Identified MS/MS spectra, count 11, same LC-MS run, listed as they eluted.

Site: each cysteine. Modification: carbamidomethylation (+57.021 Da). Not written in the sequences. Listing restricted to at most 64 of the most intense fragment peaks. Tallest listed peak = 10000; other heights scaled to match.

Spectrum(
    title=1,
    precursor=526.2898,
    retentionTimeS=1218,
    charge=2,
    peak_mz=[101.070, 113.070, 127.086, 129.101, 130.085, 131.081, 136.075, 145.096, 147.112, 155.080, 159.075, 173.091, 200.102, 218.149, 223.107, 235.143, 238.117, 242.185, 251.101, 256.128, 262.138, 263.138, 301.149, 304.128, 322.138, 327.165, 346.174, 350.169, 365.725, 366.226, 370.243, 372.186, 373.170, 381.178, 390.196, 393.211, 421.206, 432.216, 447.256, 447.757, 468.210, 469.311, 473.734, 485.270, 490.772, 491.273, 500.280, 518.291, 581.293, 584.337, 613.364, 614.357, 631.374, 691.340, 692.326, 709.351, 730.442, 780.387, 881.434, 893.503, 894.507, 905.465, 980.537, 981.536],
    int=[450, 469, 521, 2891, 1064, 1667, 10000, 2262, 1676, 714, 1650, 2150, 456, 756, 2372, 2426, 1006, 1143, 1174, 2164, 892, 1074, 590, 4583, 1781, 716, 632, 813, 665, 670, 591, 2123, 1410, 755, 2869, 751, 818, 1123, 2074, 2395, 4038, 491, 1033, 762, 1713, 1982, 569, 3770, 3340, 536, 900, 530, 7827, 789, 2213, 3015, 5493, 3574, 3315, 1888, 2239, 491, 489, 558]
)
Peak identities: 147.112 y1 +K; 262.138 y2 +D; 390.196 y3 +Q; 518.291 y4 +K; 631.374 y5 +L; 730.442 y6 +V; 365.725 y6^2; 893.503 y7 +Y; 447.256 y7^2; 980.537 y8 +S; 490.772 y8^2; 159.075 b2 +AS; 322.138 b3 +Y; 421.206 b4 +V; 905.465 b8; 129.101 y1-H2O; 130.085 y1-NH3; 372.186 y3-H2O; 373.170 y3-NH3; 500.280 y4-H2O; 613.364 y5-H2O; 304.128 b3-H2O; 131.081 a2; 393.211 a4; 223.107 int SY-CO; 235.143 int YV-CO; 242.185 int LK; 251.101 int SY; 263.138 int YV; 350.169 int SYV; 370.243 int LKQ; 469.311 int VLKQ; 485.270 int LKQD; 101.070 immonium Q; 136.075 immonium Y; 491.273 y8^2 M+1; 981.536 y8 M+1
Possible peptides:
1. ASYVLKQDK, probability 0.99

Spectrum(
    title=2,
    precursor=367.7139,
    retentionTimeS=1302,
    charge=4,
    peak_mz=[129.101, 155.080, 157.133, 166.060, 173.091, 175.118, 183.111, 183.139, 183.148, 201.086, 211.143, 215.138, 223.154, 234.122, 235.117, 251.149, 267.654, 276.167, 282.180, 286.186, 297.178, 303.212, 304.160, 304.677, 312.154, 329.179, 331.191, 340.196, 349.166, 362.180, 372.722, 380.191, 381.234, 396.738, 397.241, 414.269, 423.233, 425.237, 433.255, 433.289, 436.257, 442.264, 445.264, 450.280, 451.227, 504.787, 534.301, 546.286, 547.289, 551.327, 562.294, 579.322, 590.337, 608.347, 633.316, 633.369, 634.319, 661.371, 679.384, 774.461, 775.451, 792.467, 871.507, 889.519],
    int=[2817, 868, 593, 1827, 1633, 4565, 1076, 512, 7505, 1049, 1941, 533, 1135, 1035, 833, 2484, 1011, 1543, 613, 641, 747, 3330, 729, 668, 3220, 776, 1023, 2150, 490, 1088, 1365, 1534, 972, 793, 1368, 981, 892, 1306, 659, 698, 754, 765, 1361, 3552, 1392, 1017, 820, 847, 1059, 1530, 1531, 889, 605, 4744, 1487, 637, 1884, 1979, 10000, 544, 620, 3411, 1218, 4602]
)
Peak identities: 175.118 y1 +R; 303.212 y2 +K; 450.280 y3 +F; 551.327 y4 +T; 276.167 y4^2; 608.347 y5 +G; 304.677 y5^2; 679.384 y6 +A; 340.196 y6^2; 792.467 y7 +I; 396.738 y7^2; 889.519 y8 +P; 445.264 y8^2; 297.178 y8^3; 329.179 b3 +KAE; 442.264 b4 +I; 579.322 b5 +H; 286.186 y2-NH3; 433.255 y3-NH3; 534.301 y4-NH3; 267.654 y4-NH3^2; 590.337 y5-H2O; 661.371 y6-H2O; 331.191 y6-H2O^2; 774.461 y7-H2O; 871.507 y8-H2O; 436.257 y8-H2O^2; 504.787 y9-H2O^2; 183.111 b2-NH3; 312.154 b3-NH3; 425.237 b4-NH3; 562.294 b5-NH3; 414.269 a4; 173.091 int AE-CO; 183.148 int PI-CO; 201.086 int AE; 211.143 int PI; 223.154 int IH-CO; 235.117 int HP; 251.149 int IH; 282.180 int PIA; 362.180 int EIH-H2O; 380.191 int EIH; 451.227 int AEIH
Possible peptides:
1. KAEIHPIAGTFKR, probability 0.99

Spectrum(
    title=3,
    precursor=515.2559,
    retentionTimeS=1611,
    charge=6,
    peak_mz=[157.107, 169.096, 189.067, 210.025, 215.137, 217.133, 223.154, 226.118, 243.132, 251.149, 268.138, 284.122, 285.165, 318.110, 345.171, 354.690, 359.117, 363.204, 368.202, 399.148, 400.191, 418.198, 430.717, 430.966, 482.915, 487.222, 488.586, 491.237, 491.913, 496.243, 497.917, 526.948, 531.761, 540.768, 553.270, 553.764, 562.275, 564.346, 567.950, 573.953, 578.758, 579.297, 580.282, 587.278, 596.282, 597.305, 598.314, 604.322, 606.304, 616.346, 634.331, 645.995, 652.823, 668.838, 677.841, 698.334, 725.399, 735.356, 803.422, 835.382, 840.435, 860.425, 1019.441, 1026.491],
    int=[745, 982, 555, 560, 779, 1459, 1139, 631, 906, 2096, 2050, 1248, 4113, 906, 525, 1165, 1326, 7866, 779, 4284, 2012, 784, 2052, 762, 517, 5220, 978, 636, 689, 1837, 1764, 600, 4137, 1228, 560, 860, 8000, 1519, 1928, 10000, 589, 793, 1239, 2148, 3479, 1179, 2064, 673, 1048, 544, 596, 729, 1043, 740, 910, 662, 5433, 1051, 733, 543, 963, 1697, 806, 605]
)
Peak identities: 725.399 y6; 363.204 y6^2; 1026.491 y9 +ADD; 562.275 y10^2 +P; 251.149 b2 +HL; 564.346 b5 +TVL; 634.331 b11^2; 677.841 b12^2 +S; 497.917 b13^3 +H; 860.425 b15^2 +ID; 573.953 b15^3; 606.304 b16^3 +P; 354.690 y6-NH3^2; 553.270 y10-H2O^2; 553.764 y10-NH3^2; 217.133 b4-H2O^2; 668.838 b12-H2O^2; 223.154 a2; 169.096 int PA; 215.137 int LT; 284.122 int PAD; 368.202 int PRN; 399.148 int PADD; 579.297 int PRNPN
Possible peptides:
1. HLTVLHTNDVHSHIDPFPADDPRNPNK, probability 0.90

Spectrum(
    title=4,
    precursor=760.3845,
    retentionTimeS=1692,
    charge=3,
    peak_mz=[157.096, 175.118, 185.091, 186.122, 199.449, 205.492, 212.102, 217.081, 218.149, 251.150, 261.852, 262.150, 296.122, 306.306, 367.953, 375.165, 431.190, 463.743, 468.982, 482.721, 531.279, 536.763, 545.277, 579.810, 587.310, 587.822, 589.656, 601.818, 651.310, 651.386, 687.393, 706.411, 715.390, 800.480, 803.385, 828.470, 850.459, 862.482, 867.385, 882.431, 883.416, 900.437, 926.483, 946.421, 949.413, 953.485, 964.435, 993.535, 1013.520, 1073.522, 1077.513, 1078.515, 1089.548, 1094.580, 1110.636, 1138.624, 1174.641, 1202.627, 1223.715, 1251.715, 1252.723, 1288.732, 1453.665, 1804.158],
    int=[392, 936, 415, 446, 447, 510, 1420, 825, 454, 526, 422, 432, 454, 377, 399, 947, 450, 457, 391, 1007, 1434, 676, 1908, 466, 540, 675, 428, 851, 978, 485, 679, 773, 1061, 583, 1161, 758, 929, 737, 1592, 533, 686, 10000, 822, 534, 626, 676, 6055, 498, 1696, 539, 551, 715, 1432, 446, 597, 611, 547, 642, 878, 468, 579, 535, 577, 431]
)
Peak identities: 175.118 y1 +R; 651.310 y5; 867.385 y7 +SE; 964.435 y8 +P; 482.721 y8^2; 1077.513 y9 +I; 715.390 b6; 926.483 b8 +PN; 463.743 b8^2; 1089.548 b9 +Y; 545.277 b9^2; 1202.627 b10 +I; 601.818 b10^2; 587.310 y5-CH4SO; 803.385 y7-CH4SO; 900.437 y8-CH4SO; 946.421 y8-H2O; 1013.520 y9-CH4SO; 651.386 b6-CH4SO; 862.482 b8-CH4SO; 536.763 b9-NH3^2; 1138.624 b10-CH4SO; 1251.715 b11-CH4SO; 687.393 a6; 1174.641 a10; 375.165 int PNY; 431.190 int PSM(+15.99)V; 1078.515 y9 M+1; 1252.723 b11-CH4SO M+1
Possible peptides:
1. KRPSM(+15.99)VPNYIIPSESEM(+15.99)LR, probability 0.90

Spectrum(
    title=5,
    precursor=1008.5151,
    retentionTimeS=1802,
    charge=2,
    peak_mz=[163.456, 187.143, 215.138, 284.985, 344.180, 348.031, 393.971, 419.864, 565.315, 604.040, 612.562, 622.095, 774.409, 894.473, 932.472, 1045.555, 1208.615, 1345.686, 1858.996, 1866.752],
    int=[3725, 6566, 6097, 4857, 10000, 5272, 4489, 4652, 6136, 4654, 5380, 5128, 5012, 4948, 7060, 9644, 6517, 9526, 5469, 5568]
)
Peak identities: 932.472 y8; 1045.555 y9 +I; 1208.615 y10 +Y; 1345.686 y11 +H; 215.138 b2 +TI; 344.180 b3 +E; 187.143 a2
Possible peptides:
1. TIEVIDHYIVENDKTAR, probability 0.90

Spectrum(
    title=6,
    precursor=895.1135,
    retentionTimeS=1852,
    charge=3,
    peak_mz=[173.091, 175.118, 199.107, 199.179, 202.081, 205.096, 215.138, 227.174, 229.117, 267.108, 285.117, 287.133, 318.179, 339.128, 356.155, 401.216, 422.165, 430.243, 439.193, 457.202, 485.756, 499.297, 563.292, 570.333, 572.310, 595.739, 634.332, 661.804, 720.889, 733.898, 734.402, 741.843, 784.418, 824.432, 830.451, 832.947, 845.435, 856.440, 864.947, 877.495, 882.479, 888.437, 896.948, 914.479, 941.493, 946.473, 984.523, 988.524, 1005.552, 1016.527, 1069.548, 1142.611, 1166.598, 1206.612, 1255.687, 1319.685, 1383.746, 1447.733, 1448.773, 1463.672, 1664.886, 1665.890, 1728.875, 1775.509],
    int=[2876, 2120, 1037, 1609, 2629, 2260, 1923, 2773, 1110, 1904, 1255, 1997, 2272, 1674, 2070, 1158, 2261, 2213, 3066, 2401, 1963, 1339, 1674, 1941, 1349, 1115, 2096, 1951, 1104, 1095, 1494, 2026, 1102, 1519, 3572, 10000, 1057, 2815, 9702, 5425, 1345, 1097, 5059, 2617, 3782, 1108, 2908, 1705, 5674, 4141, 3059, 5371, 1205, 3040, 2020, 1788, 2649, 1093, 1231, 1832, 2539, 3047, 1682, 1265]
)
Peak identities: 175.118 y1 +R; 563.292 y4 +LM(+15.99)Q; 634.332 y5 +A; 941.493 y8 +GHL; 1069.548 y9 +Q; 1206.612 y10 +H; 1319.685 y11 +L; 1447.733 y13 +GA; 896.948 y16^2 +PTM(+15.99); 946.473 y17^2 +V; 173.091 b2 +TA; 287.133 b3 +N; 988.524 b10; 499.297 y4-CH4SO; 570.333 y5-CH4SO; 877.495 y8-CH4SO; 1005.552 y9-CH4SO; 1142.611 y10-CH4SO; 1255.687 y11-CH4SO; 1383.746 y13-CH4SO; 1728.875 y16-CH4SO; 864.947 y16-CH4SO^2; 888.437 y16-NH3^2; 914.479 y17-CH4SO^2; 356.155 b4-H2O; 457.202 b5-H2O; 318.179 int IGF; 401.216 int GFVP
Possible peptides:
1. TANSTIGFVPTM(+15.99)GALHQGHLALM(+15.99)QR, probability 0.99

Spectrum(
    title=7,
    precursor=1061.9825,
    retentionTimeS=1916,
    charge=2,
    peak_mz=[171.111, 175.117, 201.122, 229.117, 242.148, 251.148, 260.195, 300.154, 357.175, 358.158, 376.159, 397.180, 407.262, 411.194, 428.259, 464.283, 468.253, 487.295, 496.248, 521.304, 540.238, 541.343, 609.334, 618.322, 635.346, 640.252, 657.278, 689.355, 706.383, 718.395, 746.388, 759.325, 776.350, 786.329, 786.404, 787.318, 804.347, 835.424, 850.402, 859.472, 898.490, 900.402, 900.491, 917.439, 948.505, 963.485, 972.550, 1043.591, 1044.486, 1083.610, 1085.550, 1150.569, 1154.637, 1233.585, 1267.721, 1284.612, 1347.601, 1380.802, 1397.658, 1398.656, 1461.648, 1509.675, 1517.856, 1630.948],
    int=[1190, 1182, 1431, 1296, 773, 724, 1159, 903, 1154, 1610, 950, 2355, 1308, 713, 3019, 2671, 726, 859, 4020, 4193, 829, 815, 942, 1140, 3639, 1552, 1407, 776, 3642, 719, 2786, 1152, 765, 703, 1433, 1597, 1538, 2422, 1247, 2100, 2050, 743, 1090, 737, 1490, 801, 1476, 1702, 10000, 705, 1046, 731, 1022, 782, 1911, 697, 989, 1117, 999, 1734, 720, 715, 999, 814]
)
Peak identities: 175.117 y1 +R; 487.295 y4 +AQI; 850.402 y7 +SEM(+15.99); 963.485 y8 +L; 171.111 b2 +AV; 242.148 b3 +A; 357.175 b4 +D; 786.404 y7-CH4SO; 1085.550 y10-CH4SO; 1347.601 y12-CH4SO; 1461.648 y13-CH4SO
Possible peptides:
1. AVADLQNDM(+15.99)GELSEM(+15.99)AQIR, probability 0.90

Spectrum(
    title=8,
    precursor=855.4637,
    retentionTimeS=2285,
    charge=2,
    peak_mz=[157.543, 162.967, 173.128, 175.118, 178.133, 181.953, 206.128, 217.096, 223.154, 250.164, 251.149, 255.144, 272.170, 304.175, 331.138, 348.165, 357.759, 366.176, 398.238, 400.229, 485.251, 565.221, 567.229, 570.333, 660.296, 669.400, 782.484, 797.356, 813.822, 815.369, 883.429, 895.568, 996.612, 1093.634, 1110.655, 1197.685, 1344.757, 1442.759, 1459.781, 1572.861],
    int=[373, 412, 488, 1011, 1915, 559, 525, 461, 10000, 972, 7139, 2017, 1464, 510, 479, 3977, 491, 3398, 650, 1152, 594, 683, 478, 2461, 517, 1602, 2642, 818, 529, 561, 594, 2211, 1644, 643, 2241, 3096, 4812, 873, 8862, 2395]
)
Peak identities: 175.118 y1 +R; 272.170 y2 +P; 400.229 y3 +Q; 570.333 y5 +GI; 669.400 y6 +V; 782.484 y7 +L; 895.568 y8 +I; 996.612 y9 +T; 1110.655 y10 +N; 1197.685 y11 +S; 1344.757 y12 +F; 1459.781 y13 +D; 1572.861 y14 +L; 251.149 b2 +HL; 366.176 b3 +D; 815.369 b7; 255.144 y2-NH3; 1093.634 y10-NH3; 1442.759 y13-NH3; 348.165 b3-H2O; 797.356 b7-H2O; 223.154 a2; 398.238 int VGIQ
Possible peptides:
1. HLDFSNTILVGIQPR, probability 0.99

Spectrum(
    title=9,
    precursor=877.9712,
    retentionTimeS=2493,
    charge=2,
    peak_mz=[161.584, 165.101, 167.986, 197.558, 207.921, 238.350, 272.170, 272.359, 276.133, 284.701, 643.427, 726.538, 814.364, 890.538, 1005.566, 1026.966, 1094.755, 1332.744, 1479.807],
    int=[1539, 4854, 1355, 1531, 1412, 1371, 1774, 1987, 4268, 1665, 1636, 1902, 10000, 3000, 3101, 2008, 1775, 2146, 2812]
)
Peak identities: 272.170 y2 +PR; 890.538 y7; 1005.566 y8 +D; 1332.744 y11 +DIV; 1479.807 y12 +F; 276.133 b2 +FQ
Possible peptides:
1. FQFDIVDLYITKPR, probability 0.90

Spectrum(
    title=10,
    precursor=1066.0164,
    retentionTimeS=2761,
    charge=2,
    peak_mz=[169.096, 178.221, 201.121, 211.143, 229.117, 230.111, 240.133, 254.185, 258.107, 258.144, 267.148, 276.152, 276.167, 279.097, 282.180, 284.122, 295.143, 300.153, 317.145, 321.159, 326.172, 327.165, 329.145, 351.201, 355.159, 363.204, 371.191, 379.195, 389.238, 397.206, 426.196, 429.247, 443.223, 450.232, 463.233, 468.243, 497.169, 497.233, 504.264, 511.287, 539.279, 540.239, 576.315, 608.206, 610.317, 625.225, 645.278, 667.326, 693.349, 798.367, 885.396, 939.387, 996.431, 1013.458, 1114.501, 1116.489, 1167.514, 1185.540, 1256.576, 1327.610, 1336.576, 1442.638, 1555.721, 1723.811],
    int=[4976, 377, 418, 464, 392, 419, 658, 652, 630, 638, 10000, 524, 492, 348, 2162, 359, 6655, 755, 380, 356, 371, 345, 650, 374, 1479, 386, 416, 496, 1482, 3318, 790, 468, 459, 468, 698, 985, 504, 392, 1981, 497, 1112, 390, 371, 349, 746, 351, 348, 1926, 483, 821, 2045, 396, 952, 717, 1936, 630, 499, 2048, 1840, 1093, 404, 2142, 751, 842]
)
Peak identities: 276.152 y2 +EK; 389.238 y3 +L; 504.264 y4 +D; 667.326 y5 +Y; 798.367 y6 +M; 885.396 y7 +S; 1013.458 y8 +Q; 1114.501 y9 +T; 1185.540 y10 +A; 1256.576 y11 +A; 1327.610 y12 +A; 1442.638 y13 +D; 1555.721 y14 +I; 1723.811 y16 +PA; 295.143 b2 +FF; 576.315 b5 +IPA; 258.144 y2-H2O; 996.431 y8-NH3; 267.148 a2; 169.096 int PA; 201.121 int ID-CO; 211.143 int IP; 229.117 int ID; 230.111 int TQ; 258.107 int DAA; 279.097 int YD; 282.180 int IPA; 300.153 int AID; 317.145 int TQS; 329.145 int DAAA; 371.191 int AIDA; 397.206 int PAID; 429.247 int FIPA; 468.243 int PAIDA; 497.169 int SMYD; 539.279 int PAIDAA
Possible peptides:
1. FFIPAIDAAATQSMYDLEK, probability 0.99

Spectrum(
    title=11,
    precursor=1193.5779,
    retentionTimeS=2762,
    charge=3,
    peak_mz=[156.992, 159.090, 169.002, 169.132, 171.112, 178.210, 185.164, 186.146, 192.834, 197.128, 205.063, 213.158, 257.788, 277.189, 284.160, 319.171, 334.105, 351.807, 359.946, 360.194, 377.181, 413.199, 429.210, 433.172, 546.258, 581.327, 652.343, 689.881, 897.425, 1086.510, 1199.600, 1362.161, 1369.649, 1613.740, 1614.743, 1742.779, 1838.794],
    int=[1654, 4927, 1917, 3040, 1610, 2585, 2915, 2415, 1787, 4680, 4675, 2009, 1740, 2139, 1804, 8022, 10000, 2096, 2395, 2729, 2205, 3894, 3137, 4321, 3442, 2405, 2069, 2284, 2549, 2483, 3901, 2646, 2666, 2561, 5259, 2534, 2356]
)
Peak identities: 319.171 y3 +GSR; 1086.510 y10; 1199.600 y11 +L; 1613.740 y16; 1742.779 y17 +E; 1369.649 y26^2; 213.158 b2 +IV; 360.194 b3 +M(+15.99); 546.258 b5 +GE; 581.327 b6-CH4SO; 185.164 a2; 284.160 int PVS; 334.105 int M(+15.99)GE; 413.199 int PVSE; 433.172 int VM(+15.99)GE
Possible peptides:
1. IVM(+15.99)GEVPVPVSEIYHAVEGGNGELGFYLATDGSR, probability 0.90

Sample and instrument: Taxon: Flavobacterium johnsoniae UW101. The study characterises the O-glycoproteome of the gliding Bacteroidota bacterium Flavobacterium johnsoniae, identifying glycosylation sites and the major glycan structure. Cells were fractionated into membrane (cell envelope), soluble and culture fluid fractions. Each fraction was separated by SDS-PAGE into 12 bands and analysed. The sample: strain: UW101; material: soluble fraction; extract: SDS-PAGE gel bands, trypsin digest. Enzyme: trypsin. Instrument of acquisition: Orbitrap Fusion Lumos.